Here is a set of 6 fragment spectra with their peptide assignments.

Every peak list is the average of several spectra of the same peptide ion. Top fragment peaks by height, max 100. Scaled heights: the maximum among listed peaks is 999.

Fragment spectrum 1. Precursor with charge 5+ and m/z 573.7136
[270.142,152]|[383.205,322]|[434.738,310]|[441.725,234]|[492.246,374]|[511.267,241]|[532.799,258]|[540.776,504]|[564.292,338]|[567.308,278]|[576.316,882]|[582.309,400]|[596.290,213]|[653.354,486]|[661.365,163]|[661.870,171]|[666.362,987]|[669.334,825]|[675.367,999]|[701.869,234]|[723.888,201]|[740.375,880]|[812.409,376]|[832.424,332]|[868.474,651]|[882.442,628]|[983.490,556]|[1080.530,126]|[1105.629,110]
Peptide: LLNHRPHPVSPTPPLQPTAAASAQHAR
ID confidence: 0.99
Other possibilities: none close
Peak annotations: y3+ +HAR at 383.205; y4+ +Q at 511.267; y5+ +A at 582.309; y6+ +S at 669.334; y7+ +A at 740.375; y9+ +AA at 882.442; y9++ at 441.725; y10+ +T at 983.490; y10++ at 492.246; y11+ +P at 1080.530; y11++ at 540.776; y20+++ at 666.362; b7+ at 868.474; b7++ at 434.738; b9++ +PV at 532.799; b10++ +S at 576.316; b12++ +PT at 675.367; b13++ +P at 723.888; y12-NH3++ at 596.290; b10-H2O++ at 567.308; int. PTA at 270.142

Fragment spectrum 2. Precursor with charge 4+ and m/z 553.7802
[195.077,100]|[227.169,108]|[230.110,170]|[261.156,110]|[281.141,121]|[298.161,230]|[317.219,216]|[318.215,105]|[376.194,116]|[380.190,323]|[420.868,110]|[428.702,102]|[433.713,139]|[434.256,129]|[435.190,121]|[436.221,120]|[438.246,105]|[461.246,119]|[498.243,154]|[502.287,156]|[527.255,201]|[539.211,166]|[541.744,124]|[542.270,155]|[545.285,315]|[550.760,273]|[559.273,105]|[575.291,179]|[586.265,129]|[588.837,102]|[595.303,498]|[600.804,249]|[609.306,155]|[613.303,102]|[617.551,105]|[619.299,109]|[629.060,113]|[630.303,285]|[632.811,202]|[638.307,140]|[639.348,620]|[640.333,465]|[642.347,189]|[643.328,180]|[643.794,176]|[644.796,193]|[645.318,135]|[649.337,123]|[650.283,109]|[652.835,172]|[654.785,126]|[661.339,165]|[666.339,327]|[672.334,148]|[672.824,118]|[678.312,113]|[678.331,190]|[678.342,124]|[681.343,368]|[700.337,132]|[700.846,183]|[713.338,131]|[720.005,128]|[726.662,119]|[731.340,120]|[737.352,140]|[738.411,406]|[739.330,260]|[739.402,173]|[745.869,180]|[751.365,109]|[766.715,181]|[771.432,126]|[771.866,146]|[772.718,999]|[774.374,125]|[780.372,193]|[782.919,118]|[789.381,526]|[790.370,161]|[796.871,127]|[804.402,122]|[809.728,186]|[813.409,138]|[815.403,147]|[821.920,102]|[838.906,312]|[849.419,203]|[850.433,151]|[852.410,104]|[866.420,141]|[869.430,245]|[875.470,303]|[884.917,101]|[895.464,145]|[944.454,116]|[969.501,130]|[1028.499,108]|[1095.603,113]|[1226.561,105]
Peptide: NRPFDVHFSWIFAPWHR
ID confidence: 0.99
Other possibilities: none close
Peak annotations: y3+ +WHR at 498.243; y4+ +P at 595.303; y4++ at 298.161; y5+ +A at 666.339; y6+ +F at 813.409; y13++ at 849.419; b5+ at 630.303; b7+ +VH at 866.420; b7++ at 433.713; b9++ +FS at 550.760; b10++ +W at 643.794; b11++ +I at 700.337; y12-H2O++ at 782.919; b9-H2O++ at 541.744; b11++ isotope at 700.846

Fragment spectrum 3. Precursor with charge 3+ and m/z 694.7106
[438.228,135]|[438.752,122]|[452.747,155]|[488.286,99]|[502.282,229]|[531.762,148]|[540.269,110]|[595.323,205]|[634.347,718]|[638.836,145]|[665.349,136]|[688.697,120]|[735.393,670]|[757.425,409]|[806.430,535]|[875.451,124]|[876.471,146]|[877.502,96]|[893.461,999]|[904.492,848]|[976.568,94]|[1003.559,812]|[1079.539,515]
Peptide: LLRPGGYFVWSATPVYQK
ID confidence: 0.90
Other possibilities: none close
Peak annotations: y3+ +YQK at 438.228; y5+ +PV at 634.347; y6+ +T at 735.393; y7+ +A at 806.430; y8+ +S at 893.461; y9+ +W at 1079.539; y9++ at 540.269; b7+ at 757.425; b8+ +F at 904.492; b8++ at 452.747; b9+ +V at 1003.559; b9++ at 502.282; b10++ +W at 595.323; b11++ +S at 638.836; y8-H2O+ at 875.451; y9-NH3++ at 531.762; b12-H2O++ at 665.349; precursor-H2O+++ at 688.697

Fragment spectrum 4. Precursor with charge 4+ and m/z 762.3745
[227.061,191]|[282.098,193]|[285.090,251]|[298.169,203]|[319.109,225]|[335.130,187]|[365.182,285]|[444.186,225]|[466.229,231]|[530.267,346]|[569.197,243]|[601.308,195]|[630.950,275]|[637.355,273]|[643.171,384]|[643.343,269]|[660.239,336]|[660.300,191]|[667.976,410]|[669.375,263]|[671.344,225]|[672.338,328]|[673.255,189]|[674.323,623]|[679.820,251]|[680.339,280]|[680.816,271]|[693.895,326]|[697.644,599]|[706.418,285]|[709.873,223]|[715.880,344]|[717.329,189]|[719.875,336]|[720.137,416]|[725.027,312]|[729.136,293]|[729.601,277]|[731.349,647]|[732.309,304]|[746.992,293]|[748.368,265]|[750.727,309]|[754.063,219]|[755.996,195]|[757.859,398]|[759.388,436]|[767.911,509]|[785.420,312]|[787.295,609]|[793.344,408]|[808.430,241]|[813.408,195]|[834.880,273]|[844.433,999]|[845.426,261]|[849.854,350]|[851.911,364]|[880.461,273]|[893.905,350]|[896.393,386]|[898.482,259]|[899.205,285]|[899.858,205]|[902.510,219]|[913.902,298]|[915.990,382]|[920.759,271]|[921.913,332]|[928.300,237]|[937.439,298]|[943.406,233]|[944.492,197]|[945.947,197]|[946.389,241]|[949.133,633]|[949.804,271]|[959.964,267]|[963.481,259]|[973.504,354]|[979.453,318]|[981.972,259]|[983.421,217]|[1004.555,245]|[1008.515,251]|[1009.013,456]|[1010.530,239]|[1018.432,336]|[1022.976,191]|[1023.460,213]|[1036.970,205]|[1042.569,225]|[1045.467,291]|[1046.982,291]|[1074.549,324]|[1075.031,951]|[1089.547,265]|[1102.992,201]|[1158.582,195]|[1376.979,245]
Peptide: NSPNDMQLMADAPAHHLFVLLGPVDESK
ID confidence: 0.90
Other possibilities: none close
Peak annotations: y6+ at 674.323; y7+ +G at 731.349; y8+ +L at 844.433; y19++ at 1008.515; y21+++ +LM at 754.063; y26+++ at 949.133; b7+ at 787.295; b19++ at 1045.467; b21++ +LL at 1158.582; b3-NH3+ at 282.098; b17-NH3++ at 913.902; b19-NH3++ at 1036.970; precursor-H2O++++ at 757.859; y8+ isotope at 845.426; y19++ isotope at 1009.013

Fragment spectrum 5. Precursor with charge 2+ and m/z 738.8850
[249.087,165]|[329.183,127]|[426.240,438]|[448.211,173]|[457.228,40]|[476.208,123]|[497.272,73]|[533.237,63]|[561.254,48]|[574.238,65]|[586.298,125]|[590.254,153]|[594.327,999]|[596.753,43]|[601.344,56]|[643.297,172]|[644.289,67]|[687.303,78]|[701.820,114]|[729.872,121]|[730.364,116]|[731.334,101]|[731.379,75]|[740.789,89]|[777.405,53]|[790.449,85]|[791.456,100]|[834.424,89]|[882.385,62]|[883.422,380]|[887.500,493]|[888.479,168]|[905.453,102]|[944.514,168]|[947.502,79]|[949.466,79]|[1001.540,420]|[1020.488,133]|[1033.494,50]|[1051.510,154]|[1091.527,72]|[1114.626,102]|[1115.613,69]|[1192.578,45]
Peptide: M[+15.9949]TNLGGPPVPAPPGR
ID confidence: 0.99
Other possibilities: none close
Peak annotations: y3+ +PGR at 329.183; y4+ +P at 426.240; y5+ +A at 497.272; y6+ +P at 594.327; y8+ +PV at 790.449; y9+ +P at 887.500; y10+ +G at 944.514; y11+ +G at 1001.540; y12+ +L at 1114.626; b2+ +M[+15.9949]T at 249.087; b4+ +NL at 476.208; b5+ +G at 533.237; b6+ +G at 590.254; b7+ +P at 687.303; b9+ +PV at 883.422; b11+ +PA at 1051.510; b11-H2O+ at 1033.494; a4+ at 448.211; precursor-H2O++ at 729.872; precursor-NH3++ at 730.364; y12+ isotope at 1115.613

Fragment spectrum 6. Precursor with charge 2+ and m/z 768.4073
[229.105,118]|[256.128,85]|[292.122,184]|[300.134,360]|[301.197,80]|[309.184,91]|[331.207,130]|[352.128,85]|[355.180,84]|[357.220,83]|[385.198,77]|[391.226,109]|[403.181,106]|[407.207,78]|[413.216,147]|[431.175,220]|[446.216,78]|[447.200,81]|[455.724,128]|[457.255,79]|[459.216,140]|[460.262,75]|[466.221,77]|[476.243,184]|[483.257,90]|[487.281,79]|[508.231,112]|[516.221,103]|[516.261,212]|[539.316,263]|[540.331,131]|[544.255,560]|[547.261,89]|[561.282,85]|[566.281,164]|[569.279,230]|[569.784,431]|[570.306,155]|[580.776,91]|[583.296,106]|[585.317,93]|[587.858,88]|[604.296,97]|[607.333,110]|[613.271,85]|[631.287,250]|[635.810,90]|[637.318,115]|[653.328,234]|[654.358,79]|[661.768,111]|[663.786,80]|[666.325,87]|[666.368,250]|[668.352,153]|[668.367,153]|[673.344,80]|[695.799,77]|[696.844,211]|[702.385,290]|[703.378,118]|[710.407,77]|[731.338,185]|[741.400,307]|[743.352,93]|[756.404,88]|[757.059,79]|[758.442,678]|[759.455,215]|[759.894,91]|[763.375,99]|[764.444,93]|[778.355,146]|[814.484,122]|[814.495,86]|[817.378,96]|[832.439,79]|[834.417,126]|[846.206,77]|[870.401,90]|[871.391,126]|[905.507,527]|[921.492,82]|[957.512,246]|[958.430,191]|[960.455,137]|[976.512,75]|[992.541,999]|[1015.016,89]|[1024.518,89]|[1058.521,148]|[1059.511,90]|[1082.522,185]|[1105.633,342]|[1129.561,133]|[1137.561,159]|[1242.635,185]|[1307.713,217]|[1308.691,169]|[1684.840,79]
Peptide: PMAMLSFGGTVLGVR
ID confidence: 0.99
Other possibilities: none close
Peak annotations: y3+ +GVR at 331.207; y8+ at 758.442; y9+ +F at 905.507; y10+ +S at 992.541; y11+ +L at 1105.633; y13+ +AM at 1307.713; y13++ at 654.358; b3+ +PMA at 300.134; b4+ +M at 431.175; b5+ +L at 544.255; b6+ +S at 631.287; b7+ +F at 778.355; b6-H2O+ at 613.271; b8-H2O+ at 817.378; a4+ at 403.181; a5+ at 516.261; precursor-NH3++ at 759.894; int. SFG at 292.122; int. MAML at 447.200; y8+ isotope at 759.455

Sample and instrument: Sample source (organism): Zea mays. Note that fragmentation was by CID.